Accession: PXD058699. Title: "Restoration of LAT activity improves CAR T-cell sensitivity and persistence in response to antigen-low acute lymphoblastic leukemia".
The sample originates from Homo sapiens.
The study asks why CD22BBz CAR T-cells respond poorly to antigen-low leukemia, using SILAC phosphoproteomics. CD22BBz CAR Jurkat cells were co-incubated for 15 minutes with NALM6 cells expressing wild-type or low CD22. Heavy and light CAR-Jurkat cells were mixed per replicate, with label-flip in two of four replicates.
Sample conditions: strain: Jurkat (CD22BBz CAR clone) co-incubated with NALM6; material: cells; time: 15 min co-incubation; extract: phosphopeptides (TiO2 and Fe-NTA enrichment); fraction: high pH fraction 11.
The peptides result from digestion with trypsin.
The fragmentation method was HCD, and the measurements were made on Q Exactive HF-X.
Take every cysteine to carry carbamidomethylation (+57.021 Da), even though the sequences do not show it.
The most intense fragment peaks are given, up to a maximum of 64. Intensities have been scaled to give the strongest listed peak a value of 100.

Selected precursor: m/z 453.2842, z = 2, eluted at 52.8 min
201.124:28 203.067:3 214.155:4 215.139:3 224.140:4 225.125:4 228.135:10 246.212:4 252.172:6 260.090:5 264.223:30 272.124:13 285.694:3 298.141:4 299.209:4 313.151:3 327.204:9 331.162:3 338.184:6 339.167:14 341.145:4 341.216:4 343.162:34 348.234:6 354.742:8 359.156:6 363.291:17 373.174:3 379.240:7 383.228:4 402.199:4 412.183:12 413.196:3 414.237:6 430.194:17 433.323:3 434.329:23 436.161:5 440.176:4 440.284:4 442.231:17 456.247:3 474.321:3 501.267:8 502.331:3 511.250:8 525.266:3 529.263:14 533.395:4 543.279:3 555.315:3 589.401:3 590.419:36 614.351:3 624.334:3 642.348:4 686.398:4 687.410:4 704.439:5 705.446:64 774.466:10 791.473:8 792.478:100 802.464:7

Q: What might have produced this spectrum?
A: LSDGVAVLK(+4)
Match probability: 99%
Competing matches: none

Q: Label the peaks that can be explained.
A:
| m/z | ion |
|---|---|
| 201.124 | b2 |
| 203.067 | internal SD |
| 228.135 | internal GVA |
| 246.212 | y2-H2O |
| 260.090 | internal SDG |
| 264.223 | y2 |
| 272.124 | internal DGV |
| 298.141 | b3-H2O |
| 327.204 | internal GVAV |
| 343.162 | internal DGVA |
| 359.156 | internal SDGV |
| 363.291 | y3 |
| 373.174 | b4 |
| 434.329 | y4 |
| 525.266 | b6-H2O |
| 533.395 | y5 |
| 543.279 | b6 |
| 590.419 | y6 |
| 614.351 | a7 |
| 624.334 | b7-H2O |
| 642.348 | b7 |
| 705.446 | y7 |
| 774.466 | y8-H2O |
| 792.478 | y8 |

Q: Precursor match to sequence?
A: Compared with the calculated m/z (453.2838), the error amounts to +0.8 ppm.

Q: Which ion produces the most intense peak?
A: It is y8 at m/z 792.478: the last 8 residues (SDGVAVLK), charge 1+.